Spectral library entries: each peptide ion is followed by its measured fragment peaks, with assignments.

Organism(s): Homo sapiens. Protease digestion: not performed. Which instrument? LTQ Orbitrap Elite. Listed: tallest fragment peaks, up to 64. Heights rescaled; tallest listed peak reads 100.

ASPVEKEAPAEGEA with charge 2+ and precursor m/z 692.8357
m_z=276.120; height=2; ion=y3
m_z=355.199; height=2; ion=b4
m_z=405.162; height=2; ion=y4
m_z=472.923; height=3
m_z=476.200; height=1; ion=y5
m_z=484.204; height=5; ion=internal PAEGE
m_z=484.241; height=4; ion=b5
m_z=505.891; height=8
m_z=507.889; height=8
m_z=530.816; height=2
m_z=540.040; height=7
m_z=541.024; height=9
m_z=542.069; height=3
m_z=555.242; height=3; ion=y6-H2O
m_z=555.278; height=7; ion=b11^2
m_z=569.276; height=16
m_z=573.253; height=79; ion=y6
m_z=575.631; height=2
m_z=583.789; height=2; ion=b12^2
m_z=593.112; height=3
m_z=604.796; height=5; ion=y12-H2O^2
m_z=612.337; height=2; ion=b6
m_z=613.800; height=100; ion=y12^2
m_z=634.314; height=5
m_z=637.975; height=2
m_z=639.306; height=9; ion=b13-H2O^2
m_z=643.672; height=1
m_z=644.290; height=7; ion=y7
m_z=646.734; height=4
m_z=647.023; height=4
m_z=648.311; height=47; ion=b13^2
m_z=648.733; height=2
m_z=648.979; height=5
m_z=652.951; height=13
m_z=654.093; height=2
m_z=654.347; height=7; ion=internal PVEKEA
m_z=654.576; height=3
m_z=654.790; height=3
m_z=654.947; height=19
m_z=656.071; height=15
m_z=656.785; height=2
m_z=657.315; height=2; ion=y13^2
m_z=660.799; height=3
m_z=661.781; height=2
m_z=672.802; height=2
m_z=673.561; height=4
m_z=673.926; height=2
m_z=674.035; height=2
m_z=674.756; height=2
m_z=674.827; height=2
m_z=681.338; height=2
m_z=681.836; height=2
m_z=741.379; height=5; ion=b7
m_z=773.335; height=2; ion=y8
m_z=794.406; height=3; ion=b8-H2O
m_z=812.417; height=68; ion=b8
m_z=901.428; height=5; ion=y9
m_z=909.468; height=2; ion=b9
m_z=936.456; height=1
m_z=980.507; height=7; ion=b10
m_z=1030.472; height=6; ion=y10
m_z=1109.550; height=13; ion=b11
m_z=1166.572; height=3; ion=b12
m_z=1226.591; height=2; ion=y12
Match confidence: 99%